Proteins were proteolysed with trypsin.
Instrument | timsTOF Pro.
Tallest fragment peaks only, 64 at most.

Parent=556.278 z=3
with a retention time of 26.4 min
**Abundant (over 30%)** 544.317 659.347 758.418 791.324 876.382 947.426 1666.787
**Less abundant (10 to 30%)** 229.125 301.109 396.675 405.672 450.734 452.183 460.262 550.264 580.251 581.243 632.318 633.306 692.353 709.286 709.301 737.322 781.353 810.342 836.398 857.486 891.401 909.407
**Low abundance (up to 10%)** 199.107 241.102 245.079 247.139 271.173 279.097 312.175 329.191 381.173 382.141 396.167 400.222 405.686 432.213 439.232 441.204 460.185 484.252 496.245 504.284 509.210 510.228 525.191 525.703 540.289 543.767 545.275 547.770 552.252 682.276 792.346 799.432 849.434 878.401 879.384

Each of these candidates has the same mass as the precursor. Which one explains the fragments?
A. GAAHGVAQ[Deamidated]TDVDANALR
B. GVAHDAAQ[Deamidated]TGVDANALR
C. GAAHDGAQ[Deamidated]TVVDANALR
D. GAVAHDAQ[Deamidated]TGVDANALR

Chosen: C (GAAHDGAQ[Deamidated]TVVDANALR). Matched b and y ions stand at 4 for A, 4 for B, 11 for C and 4 for D.

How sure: confident, 99%
Peak labels: 544.317 = y_5, 659.347 = y_6, 758.418 = y_7, 857.486 = y_8, 452.183 = b_5, 509.210 = b_6, 580.251 = b_7, 709.286 = b_8, 810.342 = b_9, 405.672 = b_9^2, 909.407 = b_10, 271.173 = y_2-NH3, 396.675 = b_9-H2O^2, 891.401 = b_10-H2O, 552.252 = a_7, 550.264 = parent-H2O^3